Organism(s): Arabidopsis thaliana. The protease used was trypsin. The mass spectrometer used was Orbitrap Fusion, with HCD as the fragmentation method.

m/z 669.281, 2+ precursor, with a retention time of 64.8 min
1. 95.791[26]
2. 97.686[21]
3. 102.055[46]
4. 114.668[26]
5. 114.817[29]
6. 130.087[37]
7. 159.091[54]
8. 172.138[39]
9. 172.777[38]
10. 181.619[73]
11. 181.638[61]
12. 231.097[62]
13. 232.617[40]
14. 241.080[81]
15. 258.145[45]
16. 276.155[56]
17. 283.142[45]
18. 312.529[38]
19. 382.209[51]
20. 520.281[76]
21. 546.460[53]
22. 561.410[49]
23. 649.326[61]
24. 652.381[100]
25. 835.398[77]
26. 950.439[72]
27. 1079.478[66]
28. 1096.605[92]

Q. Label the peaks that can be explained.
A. 241.080 b2-H2O, 835.398 y6, 520.281 y4, 950.439 y7, 1079.478 y8, 231.097 a2, 649.326 y5, 276.155 y2, 159.091 imm(W), 102.055 a1, 258.145 y2-H2O, 130.087 y1-NH3

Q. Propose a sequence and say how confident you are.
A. EEEDWEMIEK
Estimated confidence: very high

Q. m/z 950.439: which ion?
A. m/z 950.439 is identified as y7, representing the last 7 residues (DWEMIEK), charge 1+.

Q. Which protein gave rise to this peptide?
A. Probable NADH dehydrogenase [ubiquinone] 1 alpha subcomplex subunit 5, mitochondrial (At5g52840, Q9FLX7), residues 70 to 79; the same sequence is also encoded elsewhere (other genes: 1).